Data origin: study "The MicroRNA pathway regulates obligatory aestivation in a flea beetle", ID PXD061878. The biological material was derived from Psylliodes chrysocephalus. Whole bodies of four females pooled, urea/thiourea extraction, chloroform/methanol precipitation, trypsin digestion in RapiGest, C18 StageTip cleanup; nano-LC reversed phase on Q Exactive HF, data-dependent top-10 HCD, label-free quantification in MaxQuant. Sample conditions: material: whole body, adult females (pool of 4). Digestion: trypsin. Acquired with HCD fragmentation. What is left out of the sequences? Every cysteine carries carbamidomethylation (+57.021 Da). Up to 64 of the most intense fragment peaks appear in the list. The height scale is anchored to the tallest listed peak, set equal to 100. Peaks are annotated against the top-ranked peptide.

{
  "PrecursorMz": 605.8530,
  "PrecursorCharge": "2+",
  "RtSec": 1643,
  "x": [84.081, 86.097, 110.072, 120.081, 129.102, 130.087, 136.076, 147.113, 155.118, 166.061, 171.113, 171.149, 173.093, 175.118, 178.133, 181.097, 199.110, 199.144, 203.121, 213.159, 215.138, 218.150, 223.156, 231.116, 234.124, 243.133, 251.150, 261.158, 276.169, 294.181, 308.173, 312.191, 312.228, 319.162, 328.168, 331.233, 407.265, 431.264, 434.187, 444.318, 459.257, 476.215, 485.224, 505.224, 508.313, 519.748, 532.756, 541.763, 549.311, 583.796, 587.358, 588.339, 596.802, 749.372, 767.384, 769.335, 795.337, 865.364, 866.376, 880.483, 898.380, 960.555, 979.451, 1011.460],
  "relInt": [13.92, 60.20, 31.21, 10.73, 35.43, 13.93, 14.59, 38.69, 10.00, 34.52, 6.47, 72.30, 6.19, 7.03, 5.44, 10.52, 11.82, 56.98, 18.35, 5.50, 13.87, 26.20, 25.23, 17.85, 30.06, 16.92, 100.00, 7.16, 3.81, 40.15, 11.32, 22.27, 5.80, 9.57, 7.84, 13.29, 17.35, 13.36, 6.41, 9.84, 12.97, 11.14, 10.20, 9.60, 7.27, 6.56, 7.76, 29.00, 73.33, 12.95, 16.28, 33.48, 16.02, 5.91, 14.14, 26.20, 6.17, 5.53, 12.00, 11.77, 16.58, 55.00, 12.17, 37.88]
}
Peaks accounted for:
84.08: Imm-K-NH3
86.10: Imm-L/I
110.07: Imm-H
129.10: y(1)-H2O
130.09: y(1)-NH3
147.11: y(1)
218.15: y(2)
223.16: a(2)
251.15: b(2)
308.17: b(3)
331.23: y(3)
444.32: y(4)
549.31: y(10) 2+
749.37: b(7)-H2O
767.38: b(7)
960.56: y(9)
First choice: LHGQMTVLLAK - almost certain, 99%
PTMs: none
Molecular formula: C54H95N15O14S
Precursor mass error: +0.9 ppm
Matched intensity: 40%
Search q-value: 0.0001
Protein: glutathione transferase (PSYICH_LOCUS2885, A0A9P0CJN4)
Protein's organism: Psylliodes chrysocephalus
Further peaks fit a co-eluting peptide: VVLEYTADDGK [z=2] - b(2) 199.14, b(3) 312.23, y(3) 319.16, y(4) 434.19, y(5) 505.22, y(7) 769.34, y(8) 898.38, y(9) 1011.46